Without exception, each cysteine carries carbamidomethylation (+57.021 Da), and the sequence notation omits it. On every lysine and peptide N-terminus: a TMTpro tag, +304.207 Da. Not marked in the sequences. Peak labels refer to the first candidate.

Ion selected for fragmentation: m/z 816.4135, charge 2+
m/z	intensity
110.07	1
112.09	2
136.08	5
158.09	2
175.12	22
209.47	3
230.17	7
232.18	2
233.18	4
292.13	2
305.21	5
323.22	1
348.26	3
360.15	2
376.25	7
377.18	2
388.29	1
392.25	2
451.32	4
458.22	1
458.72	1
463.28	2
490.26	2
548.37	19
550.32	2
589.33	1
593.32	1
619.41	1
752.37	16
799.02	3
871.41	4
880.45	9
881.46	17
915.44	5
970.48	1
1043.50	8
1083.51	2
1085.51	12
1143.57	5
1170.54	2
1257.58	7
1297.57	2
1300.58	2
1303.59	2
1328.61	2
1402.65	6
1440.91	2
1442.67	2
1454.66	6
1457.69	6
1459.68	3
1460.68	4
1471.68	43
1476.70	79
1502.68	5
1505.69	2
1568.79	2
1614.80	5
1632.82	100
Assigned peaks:
immonium R-17	112.09
immonium Y	136.08
y1-17	158.09
y1	175.12
whole tag	305.21
a1	348.26
y3-17	360.15
b1	376.25
y3	377.18
b2	463.28
y4	490.26
b3	550.32
y5	589.33
b5	752.37
y7	880.45
b6	915.44
b7	1043.50
Interpretation: ASSSDYQVISDR [99%]
Chemical formula: C62[13C]7H111N17[15N]2O26; Intensity explained: 20%; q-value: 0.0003; Protein match: Nucleoporin NUP53 (NUP35, A0A9F2RDY4); Protein's organism: Python bivittatus; Neutral mass: 1630.812 Da; Order not shown by the fragments: S4-D5, S10-D11

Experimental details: Sample origin: Python bivittatus. Sample conditions: material: heart ventricle tissue; mixed: pooled feeding timepoints (TMT multiplex). Protease used: trypsin. The mass spectrometer was Q Exactive HF-X. Note that fragments of known charge are reported as if singly charged.